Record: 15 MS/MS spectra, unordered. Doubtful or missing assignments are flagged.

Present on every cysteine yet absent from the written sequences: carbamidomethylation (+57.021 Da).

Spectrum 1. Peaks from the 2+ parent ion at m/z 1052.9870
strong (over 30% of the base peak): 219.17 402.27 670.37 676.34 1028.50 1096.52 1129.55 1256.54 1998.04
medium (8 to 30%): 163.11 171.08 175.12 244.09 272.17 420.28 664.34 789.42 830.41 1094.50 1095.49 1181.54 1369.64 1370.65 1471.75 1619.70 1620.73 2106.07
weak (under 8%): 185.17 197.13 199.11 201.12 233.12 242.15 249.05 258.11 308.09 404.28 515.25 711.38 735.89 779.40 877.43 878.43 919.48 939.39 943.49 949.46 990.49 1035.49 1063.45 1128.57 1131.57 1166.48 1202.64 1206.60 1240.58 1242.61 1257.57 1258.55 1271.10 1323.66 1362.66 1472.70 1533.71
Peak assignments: 676.34 [y6]; 1096.52 [y9]; 1256.54 [y10]; 175.12 [y1]; 830.41 [b7-H2O]; 1369.64 [y11]; 244.09 [b2]; 1619.70 [y13]; 789.42 [y7]; 949.46 [y8]
Matches:
* DQLQSYICFCLPAFEGR selected as M+1 | secure
Mods: only the fixed ones
Calculated mass: 2102.9554 Da
Matched intensity: 22%
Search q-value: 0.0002
Species: Homo sapiens

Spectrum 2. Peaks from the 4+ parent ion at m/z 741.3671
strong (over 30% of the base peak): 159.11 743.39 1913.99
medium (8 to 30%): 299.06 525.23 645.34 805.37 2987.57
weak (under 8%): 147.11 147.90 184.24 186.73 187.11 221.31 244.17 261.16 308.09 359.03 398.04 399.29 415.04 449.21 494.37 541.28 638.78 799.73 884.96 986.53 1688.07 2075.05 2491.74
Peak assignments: no assignments
Matches: no peptide assigned

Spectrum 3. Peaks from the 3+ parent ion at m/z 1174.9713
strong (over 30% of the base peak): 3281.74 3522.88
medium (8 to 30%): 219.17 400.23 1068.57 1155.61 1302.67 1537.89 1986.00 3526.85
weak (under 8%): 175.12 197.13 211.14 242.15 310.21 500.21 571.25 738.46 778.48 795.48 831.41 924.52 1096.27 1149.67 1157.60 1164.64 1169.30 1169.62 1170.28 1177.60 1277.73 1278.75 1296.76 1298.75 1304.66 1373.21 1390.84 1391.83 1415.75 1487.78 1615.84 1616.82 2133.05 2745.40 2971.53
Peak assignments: 3522.88 [precursor]; 3281.74 [y30]; 1537.89 [b14]; 1302.67 [y13]; 400.23 [y4]; 1986.00 [y19]; 1155.61 [y12]; 1068.57 [y11]; 795.48 [y8]; 2745.40 [y25]; 571.25 [int PSWEA]; 1415.75 [y14]; 924.52 [y9]; 500.21 [int PSWE]; 2133.05 [y20]; 197.13 [int VP]; 175.12 [y1]; 1277.73 [b12]; 211.14 [int PI]; 1373.21 [y25²⁺]; 310.21 [int VPI]; 738.46 [y7]; 778.48 [b8]; 1169.30 [precursor-NH3³⁺]; 1615.84 [y16]; 242.15 [b3]
Matches:
* AAVPIVNLK[+14.0157]DELLFPSWEALFSGSEGPLKPGAR | outside chance
* AAVPIVNLKDE[+14.0157]LLFPSWEALFSGSEGPLKPGAR | outside chance
* AAVPIVNLKD[+14.0157]ELLFPSWEALFSGSEGPLKPGAR | outside chance
These differ only in where the modification sits.

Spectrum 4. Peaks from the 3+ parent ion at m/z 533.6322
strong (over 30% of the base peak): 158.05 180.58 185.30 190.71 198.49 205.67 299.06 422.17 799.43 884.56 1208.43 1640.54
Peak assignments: no assignments
Matches: unknown

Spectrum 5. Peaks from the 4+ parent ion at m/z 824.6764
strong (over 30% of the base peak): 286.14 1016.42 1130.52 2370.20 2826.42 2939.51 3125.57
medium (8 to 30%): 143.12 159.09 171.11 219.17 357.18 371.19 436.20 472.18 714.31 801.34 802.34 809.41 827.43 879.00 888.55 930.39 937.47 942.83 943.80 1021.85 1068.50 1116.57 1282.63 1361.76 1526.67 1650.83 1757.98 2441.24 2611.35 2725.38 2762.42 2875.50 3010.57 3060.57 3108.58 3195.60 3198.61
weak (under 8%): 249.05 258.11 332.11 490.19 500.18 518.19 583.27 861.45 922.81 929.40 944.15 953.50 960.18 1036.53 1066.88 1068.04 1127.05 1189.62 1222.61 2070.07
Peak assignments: 2826.42 [y26]; 3125.57 [y29]; 2939.51 [y27]; 2370.20 [y21]; 286.14 [b3]; 2441.24 [y22]; 2762.42 [y26-CH4SO]; 2725.38 [y25]; 143.12 [a2]; 357.18 [b4]; 3010.57 [y28]; 171.11 [b2]; 879.00 [y16²⁺]; 3108.58 [y29-NH3]; 888.55 [y7]; 1361.76 [y12]; 2875.50 [y27-CH4SO]; 2611.35 [y24]; 371.19 [int ADAL]; 2070.07 [y19-CH4SO]; 258.11 [int ADA]
Matches:
* VADALTNAVAHVDDM[+15.9949]PNALSALSDLHAHK[+14.0157]LR | outside chance

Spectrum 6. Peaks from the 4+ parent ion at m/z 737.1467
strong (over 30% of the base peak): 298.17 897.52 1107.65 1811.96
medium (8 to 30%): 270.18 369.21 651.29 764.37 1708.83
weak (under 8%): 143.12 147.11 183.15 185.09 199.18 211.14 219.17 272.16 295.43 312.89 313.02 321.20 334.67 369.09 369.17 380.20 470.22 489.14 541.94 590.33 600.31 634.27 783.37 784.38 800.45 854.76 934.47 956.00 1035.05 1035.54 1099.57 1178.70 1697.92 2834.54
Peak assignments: no assignments
Matches: none found

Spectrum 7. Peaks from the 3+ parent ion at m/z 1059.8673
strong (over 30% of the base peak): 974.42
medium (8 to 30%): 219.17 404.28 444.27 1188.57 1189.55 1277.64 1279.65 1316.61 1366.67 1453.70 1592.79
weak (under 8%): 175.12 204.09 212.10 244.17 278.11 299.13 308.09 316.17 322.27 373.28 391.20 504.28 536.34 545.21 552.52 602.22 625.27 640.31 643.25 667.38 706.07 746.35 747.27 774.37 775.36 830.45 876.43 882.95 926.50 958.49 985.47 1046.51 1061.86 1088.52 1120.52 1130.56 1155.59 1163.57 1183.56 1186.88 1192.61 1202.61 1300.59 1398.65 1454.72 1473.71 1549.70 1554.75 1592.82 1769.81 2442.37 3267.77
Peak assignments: 974.42 [y8]; 1592.79 [b13]; 1277.64 [b10]; 1316.61 [y11]; 278.11 [b2]; 244.17 [y2]; 391.20 [b3]; 1398.65 [y12-NH3]; 504.28 [b4]; 1130.56 [b9]; 602.22 [int PQTCD]; 316.17 [int PFA]
Matches:
* YNILPEK[+14.0157]EEFPFALGVQTLPQTCDEPK | outside chance
* YNILPE[+14.0157]KEEFPFALGVQTLPQTCDEPK | outside chance
* YNILPEKE[+14.0157]EFPFALGVQTLPQTCDEPK | outside chance
* YNILPEKEE[+14.0157]FPFALGVQTLPQTCDEPK | outside chance
These differ only in where the modification sits.

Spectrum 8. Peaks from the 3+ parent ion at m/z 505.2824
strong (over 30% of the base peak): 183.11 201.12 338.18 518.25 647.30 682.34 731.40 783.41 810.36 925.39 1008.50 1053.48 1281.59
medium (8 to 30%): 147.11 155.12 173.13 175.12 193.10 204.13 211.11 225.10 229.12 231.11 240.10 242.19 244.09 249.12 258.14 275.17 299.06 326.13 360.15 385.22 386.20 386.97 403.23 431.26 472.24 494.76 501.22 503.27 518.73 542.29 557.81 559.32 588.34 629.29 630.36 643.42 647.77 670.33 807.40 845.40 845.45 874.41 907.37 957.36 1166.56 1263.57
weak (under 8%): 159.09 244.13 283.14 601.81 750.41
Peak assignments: 175.12 [y1]; 557.81 [y10²⁺]; 643.42 [y5]
Matches:
* LATNTSAPDLK[+14.0157]NVR | outside chance

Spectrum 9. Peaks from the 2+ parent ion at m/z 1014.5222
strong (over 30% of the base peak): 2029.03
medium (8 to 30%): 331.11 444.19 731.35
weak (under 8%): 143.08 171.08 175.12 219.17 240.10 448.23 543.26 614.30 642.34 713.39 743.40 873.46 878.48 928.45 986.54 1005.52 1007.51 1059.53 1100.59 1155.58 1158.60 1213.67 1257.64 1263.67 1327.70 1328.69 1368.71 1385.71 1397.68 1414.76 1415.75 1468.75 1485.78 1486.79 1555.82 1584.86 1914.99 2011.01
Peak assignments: 1584.86 [y14]; 873.46 [y7]; 614.30 [y5-H2O]; 928.45 [b9]; 1155.58 [b11]; 1100.59 [y9]; 713.39 [y12-NH3²⁺]; 1005.52 [precursor-H2O²⁺]; 175.12 [y1]; 1213.67 [y10]; 642.34 [b12²⁺]
Matches:
* N[+0.9840]AEQAATQLKVQLQEAER | outside chance
* NAEQ[+0.9840]AATQLKVQLQEAER | outside chance
These differ only in where the modification sits.

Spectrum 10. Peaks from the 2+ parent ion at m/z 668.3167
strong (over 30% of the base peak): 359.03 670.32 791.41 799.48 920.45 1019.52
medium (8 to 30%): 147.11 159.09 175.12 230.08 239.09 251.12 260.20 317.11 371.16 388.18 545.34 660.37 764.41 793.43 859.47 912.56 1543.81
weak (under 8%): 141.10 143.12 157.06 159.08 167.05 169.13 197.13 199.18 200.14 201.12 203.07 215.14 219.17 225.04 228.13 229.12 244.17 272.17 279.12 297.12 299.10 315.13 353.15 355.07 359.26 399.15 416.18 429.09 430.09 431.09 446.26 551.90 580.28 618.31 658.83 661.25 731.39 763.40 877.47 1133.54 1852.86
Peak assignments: 920.45 [y7]; 791.41 [y6]; 1019.52 [y8]; 317.11 [b3]; 230.08 [b2]; 147.11 [y1]; 660.37 [y5]; 260.20 [y2]; 159.09 [immonium W]; 545.34 [y4]; 388.18 [a4]; 299.10 [b3-H2O]; 416.18 [b4]; 399.15 [b4-NH3]; 359.26 [y3]
Matches:
* [+27.9949]-SNSVEMDWVLK | favoured
* S[+27.9949]NSVEMDWVLK | outside chance
These differ only in where the modification sits.
Species: Homo sapiens

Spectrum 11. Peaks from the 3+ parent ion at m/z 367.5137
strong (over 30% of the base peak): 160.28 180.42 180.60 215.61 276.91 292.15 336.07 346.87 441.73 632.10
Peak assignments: 215.61 [b4²⁺]; 292.15 [y5²⁺]
Matches:
* ERSGSPHSSR selected as M+1 | uncertain

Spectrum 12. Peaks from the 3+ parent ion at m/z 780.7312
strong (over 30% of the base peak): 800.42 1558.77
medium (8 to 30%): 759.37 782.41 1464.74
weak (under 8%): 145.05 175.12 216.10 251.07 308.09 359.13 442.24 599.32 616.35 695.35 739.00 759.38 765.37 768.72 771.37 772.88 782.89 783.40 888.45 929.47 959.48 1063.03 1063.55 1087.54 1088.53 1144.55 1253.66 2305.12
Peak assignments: no assignments
Matches: none found

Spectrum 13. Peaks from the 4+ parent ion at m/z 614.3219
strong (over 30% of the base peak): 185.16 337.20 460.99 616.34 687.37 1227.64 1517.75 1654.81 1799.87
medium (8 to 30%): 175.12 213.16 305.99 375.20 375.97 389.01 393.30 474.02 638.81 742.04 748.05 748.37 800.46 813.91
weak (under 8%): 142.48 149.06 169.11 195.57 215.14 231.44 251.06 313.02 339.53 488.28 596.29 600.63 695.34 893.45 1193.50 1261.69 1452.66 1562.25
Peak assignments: 687.37 [y7]; 1227.64 [precursor²⁺]; 616.34 [y6]; 1517.75 [b14]; 185.16 [a2]; 1799.87 [y17]; 1654.81 [b15]; 213.16 [b2]; 748.05 [y21³⁺]; 175.12 [y1]; 800.46 [y8]; 375.20 [y3]; 600.63 [y17³⁺]; 488.28 [y4]
Matches:
* VLELSIPASAEQIQHLAGAIAER with a calcium ion in place of two protons (+37.947 Da); the site is not settled | uncertain

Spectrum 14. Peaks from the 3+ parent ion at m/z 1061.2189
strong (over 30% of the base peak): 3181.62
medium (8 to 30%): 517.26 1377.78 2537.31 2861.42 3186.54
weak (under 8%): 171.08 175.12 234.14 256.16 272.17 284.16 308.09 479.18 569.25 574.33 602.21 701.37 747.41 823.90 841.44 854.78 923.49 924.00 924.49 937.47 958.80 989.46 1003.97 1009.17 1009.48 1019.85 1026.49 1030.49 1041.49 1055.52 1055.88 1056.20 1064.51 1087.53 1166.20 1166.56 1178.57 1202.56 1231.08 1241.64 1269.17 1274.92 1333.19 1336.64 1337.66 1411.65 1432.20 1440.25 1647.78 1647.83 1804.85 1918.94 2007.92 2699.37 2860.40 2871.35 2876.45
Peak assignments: 3181.62 [precursor]; 1377.78 [y13]; 517.26 [y5]; 1333.19 [b26²⁺]; 1178.57 [b12]; 1804.85 [b18]; 1055.52 [precursor-NH3³⁺]; 2860.40 [b28-NH3]; 701.37 [b7]; 1336.64 [b14]; 923.49 [y17²⁺]; 234.14 [y2]
Matches:
* TARPFGAPPPADSAPQQN[+0.9840]GQPLRPLVPDASK | uncertain

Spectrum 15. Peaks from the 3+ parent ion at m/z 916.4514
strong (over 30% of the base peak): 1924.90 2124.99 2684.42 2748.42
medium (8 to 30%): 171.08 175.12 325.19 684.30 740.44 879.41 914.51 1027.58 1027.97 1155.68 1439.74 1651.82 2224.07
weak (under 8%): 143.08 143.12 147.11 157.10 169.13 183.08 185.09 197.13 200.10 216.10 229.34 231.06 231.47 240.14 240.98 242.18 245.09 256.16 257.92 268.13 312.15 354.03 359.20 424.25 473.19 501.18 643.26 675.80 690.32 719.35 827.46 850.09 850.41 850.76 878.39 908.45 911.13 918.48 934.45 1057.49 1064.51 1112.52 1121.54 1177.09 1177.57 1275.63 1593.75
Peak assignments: 2124.99 [y20]; 1924.90 [y18]; 1651.82 [y15]; 325.19 [int QPV]; 2224.07 [y21]; 1439.74 [y13]; 175.12 [y1]; 200.10 [b2]; 934.45 [y17²⁺]; 1112.52 [y21²⁺]; 424.25 [int PVQV]; 183.08 [b2-NH3]
Matches:
* AQPVQVAEGSEPDGFWEALGGK[+14.0157]AAYR | outside chance
* AQPVQVAEGSEPDGFWE[+14.0157]ALGGKAAYR | outside chance
These differ only in where the modification sits.

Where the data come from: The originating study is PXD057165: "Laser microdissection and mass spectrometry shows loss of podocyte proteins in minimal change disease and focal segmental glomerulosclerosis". Sample species: Homo sapiens. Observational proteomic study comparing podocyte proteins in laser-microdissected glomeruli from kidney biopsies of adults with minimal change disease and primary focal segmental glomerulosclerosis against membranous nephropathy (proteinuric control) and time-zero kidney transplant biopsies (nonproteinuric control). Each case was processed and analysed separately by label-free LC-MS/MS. FFPE kidney sections on PEN slides, deparaffinized; glomeruli laser-microdissected; proteins extracted by heating at 98°C in Tris/zwittergent, reduced with TCEP, alkylated with iodoacetamide, digested with trypsin/LysC; label-free LC-MS/MS on Q Exactive. Digestion protease: trypsin. Instrument of acquisition: Q Exactive.